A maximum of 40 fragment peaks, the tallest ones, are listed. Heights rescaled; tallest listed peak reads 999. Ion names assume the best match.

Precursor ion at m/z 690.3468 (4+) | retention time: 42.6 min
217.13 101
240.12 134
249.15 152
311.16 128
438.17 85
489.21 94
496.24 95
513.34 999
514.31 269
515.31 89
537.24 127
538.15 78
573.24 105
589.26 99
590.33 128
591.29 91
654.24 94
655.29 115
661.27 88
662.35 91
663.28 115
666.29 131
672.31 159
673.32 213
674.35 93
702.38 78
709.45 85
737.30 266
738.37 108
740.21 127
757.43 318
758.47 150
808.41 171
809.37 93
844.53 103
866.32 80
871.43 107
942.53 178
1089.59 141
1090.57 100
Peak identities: 513.34 (y5), 757.43 (y7), 871.43 (y8), 942.53 (y9), 1089.59 (y10), 438.17 (b4), 537.24 (b5), 666.29 (b6), 737.30 (b7), 808.41 (b8), 496.24 (y5-NH3), 514.31 (y5 M+1), 738.37 (b7 M+1), 758.47 (y7 M+1), 809.37 (b8 M+1), 1090.57 (y10 M+1)
Likeliest peptide: GHENVEAAQAEYIEKFANPFPAAVR [90%]
Formula: C124H184N34O38; Calculated mass: 2757.3511 Da; Precursor mass error: +2.5 ppm; Species: Homo sapiens; Stretches of unproven order: G1-N4, Q9-K15, P19-F20, P21-R25

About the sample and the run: Species sampled: Homo sapiens. Conditions of this sample: strain: HEK293A; material: cells; genotype: co-transfected NTD-RRP1B and CTD-PP1g split TurboID; treatment: biotin labeling; time: 4 h biotin labeling; extract: streptavidin affinity purification, on-bead digestion. Enzymatic digestion was performed using trypsin. Instrument and fragmentation method: LTQ Orbitrap, HCD. MS2 resolution: low (0.5 m/z tolerance).